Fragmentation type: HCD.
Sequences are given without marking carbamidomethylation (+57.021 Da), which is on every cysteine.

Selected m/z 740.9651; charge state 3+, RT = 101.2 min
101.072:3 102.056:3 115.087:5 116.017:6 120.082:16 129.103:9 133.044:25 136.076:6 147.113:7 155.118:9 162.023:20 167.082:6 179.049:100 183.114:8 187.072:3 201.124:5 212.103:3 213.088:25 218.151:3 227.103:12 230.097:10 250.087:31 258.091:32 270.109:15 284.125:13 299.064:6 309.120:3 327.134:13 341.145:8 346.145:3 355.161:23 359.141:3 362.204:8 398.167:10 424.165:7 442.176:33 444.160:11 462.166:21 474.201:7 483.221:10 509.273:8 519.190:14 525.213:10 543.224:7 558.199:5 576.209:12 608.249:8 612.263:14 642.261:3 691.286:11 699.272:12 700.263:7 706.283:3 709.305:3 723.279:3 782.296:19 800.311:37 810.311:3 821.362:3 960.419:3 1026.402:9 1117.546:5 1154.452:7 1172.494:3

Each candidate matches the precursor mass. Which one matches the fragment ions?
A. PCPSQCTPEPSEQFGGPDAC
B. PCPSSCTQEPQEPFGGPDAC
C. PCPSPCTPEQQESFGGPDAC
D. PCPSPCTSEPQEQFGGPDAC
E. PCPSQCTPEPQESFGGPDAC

Choice C, PCPSPCTPEQQESFGGPDAC. The matched b and y ions number 9 for A, 8 for B, 12 for C, 10 for D and 10 for E.

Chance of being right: 99%
Peak identities: 179.049 = y1, 250.087 = y2, 462.166 = y4, 519.190 = y5, 576.209 = y6, 723.279 = y7, 810.311 = y8, 258.091 = b2, 442.176 = b4, 800.311 = b7, 1026.402 = b9, 1154.452 = b10, 444.160 = y4-H2O, 558.199 = y6-H2O, 424.165 = b4-H2O, 782.296 = b7-H2O, 230.097 = a2, 187.072 = int. DA, 212.103 = int. GGP, 213.088 = int. PD, 227.103 = int. PE, 270.109 = int. GPD, 284.125 = int. PDA, 327.134 = int. GGPD, 341.145 = int. GPDA, 355.161 = int. PEQ, 359.141 = int. PCT, 483.221 = int. PEQQ, 543.224 = int. PSPCT, 612.263 = int. PEQQE, 101.072 = Imm-Q, 102.056 = Imm-E, 120.082 = Imm-F, 133.044 = Imm-C(cam)